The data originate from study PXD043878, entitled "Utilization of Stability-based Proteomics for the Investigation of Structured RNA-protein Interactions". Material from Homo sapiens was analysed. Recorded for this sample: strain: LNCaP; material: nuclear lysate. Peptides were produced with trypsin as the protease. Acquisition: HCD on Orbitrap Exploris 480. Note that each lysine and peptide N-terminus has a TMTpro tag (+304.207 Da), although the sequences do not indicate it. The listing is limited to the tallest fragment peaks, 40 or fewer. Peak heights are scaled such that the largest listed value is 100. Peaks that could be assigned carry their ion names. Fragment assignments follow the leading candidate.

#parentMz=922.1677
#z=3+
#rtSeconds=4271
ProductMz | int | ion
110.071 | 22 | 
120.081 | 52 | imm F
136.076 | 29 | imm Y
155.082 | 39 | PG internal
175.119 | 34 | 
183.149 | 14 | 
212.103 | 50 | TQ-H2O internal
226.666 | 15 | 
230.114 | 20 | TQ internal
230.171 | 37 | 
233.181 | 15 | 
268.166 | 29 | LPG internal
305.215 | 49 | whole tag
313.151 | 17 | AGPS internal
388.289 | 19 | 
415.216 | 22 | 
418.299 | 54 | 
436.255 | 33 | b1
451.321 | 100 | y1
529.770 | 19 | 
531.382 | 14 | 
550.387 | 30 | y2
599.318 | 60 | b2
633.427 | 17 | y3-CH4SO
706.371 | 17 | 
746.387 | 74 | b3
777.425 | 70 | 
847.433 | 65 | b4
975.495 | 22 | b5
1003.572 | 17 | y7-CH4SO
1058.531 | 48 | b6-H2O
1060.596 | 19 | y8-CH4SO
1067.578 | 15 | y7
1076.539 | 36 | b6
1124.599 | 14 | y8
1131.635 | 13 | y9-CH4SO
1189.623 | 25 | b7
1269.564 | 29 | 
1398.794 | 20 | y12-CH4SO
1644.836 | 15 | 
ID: MYFTQTLLPGLAGPSGEM(ox)VK
Confidence: confident
Intensity explained: 69%; Backbone bonds with an ion: 11 of 19; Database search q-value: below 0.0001; Observed mass: 2763.481 Da